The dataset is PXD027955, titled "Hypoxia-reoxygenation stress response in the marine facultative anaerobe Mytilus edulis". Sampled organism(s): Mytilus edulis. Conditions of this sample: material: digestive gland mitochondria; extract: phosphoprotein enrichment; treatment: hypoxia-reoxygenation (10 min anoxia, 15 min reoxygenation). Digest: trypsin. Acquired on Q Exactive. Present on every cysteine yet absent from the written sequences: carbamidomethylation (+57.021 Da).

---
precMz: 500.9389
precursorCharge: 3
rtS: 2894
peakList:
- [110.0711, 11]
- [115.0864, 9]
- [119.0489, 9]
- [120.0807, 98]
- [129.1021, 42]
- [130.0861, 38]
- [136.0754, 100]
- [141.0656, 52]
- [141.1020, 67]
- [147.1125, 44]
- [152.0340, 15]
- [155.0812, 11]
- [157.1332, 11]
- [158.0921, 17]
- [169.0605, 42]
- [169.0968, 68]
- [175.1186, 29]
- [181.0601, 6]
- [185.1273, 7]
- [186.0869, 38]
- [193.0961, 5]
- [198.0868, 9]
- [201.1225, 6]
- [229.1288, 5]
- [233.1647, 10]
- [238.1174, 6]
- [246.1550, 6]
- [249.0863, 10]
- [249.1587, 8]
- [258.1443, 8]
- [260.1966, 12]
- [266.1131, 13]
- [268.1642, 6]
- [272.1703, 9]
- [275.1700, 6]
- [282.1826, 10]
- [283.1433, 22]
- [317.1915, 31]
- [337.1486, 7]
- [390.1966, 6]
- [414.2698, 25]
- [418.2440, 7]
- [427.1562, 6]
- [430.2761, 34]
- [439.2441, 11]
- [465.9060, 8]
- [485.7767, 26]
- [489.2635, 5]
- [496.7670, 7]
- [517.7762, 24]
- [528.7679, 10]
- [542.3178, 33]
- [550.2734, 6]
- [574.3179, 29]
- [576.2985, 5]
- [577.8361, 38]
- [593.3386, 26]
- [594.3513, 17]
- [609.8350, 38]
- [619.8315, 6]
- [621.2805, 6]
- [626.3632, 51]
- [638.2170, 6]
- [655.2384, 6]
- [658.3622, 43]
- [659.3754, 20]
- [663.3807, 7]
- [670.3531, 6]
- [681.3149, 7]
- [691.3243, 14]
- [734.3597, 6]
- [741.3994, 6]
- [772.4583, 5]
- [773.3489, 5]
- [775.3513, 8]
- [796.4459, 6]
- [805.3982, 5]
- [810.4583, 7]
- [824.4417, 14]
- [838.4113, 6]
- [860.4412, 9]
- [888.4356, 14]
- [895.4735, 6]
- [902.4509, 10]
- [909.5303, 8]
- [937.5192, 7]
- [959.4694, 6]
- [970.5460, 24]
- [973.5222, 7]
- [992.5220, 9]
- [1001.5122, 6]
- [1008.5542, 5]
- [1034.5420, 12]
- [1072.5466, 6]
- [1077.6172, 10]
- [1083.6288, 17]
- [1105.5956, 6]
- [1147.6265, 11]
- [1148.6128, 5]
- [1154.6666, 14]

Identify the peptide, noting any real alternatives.
ANPALGYRPM[Oxidation]PGLK (0.99)

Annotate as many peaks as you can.
y1 147.11
y2 260.20
y4 414.27
y6 658.36
y8(2+) 489.26
y9 1034.54
y9(2+) 517.78
y10 1147.63
y10(2+) 574.32
y11(2+) 609.84
y12(3+) 439.24
b2 186.09
y1-18 129.10
y1-17 130.09
y9-64 970.55
y9-64(2+) 485.78
y10-64 1083.63
y10-64(2+) 542.32
y11-64 1154.67
y11-64(2+) 577.84
b2-17 169.06
b3-17 266.11
b4-17 337.15
a2 158.09
int PGL 268.16
int PAL 282.18
immonium Y 136.08